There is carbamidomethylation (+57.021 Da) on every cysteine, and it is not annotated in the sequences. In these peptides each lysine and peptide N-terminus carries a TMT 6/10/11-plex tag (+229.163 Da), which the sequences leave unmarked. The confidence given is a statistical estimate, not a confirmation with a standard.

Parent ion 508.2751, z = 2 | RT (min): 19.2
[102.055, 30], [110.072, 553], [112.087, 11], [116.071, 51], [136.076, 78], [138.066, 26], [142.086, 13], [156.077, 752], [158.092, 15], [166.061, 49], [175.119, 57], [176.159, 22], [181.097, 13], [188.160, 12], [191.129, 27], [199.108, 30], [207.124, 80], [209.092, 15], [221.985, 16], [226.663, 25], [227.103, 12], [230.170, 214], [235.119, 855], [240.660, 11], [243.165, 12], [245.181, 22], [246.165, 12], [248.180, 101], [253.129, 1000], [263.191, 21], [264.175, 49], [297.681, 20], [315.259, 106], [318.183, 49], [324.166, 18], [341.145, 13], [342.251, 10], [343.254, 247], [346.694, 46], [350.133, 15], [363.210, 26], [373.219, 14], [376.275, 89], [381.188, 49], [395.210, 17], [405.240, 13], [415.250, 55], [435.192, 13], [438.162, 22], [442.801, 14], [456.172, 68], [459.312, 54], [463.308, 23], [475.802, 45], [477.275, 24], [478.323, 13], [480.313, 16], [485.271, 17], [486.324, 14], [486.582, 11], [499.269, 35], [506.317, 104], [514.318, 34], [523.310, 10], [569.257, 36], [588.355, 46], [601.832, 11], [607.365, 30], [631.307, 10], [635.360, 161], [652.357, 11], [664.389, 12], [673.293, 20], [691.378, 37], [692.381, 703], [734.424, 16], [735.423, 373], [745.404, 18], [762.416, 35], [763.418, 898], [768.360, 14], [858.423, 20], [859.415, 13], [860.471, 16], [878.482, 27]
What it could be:
  IYEGAPH [secure]
PTMs: only the fixed ones
Precursor mass error: +1.9 ppm
Intensity explained: 79%
Backbone bonds with an ion: 6 of 6
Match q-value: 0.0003
Observed mass: 1014.536 Da
Peak labels: 156.077 (y1); 253.129 (y2); 324.166 (y3); 381.188 (y4); 673.293 (y6); 343.254 (b1); 506.317 (b2); 635.360 (b3); 692.381 (b4); 763.418 (b5); 860.471 (b6); 138.066 (y1-H2O); 235.119 (y2-H2O); 745.404 (b5-H2O); 315.259 (a1); 478.323 (a2); 607.365 (a3); 664.389 (a4); 735.423 (a5); 499.269 (precursor-H2O++); 350.133 (internal-YEG); 102.055 (immonium E); 110.072 (immonium H); 136.076 (immonium Y); 230.170 (tag ion)

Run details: Sampled organism(s): Oceanidesulfovibrio marinus. The protease used was trypsin. Fragmentation: HCD; instrument: Q Exactive Plus.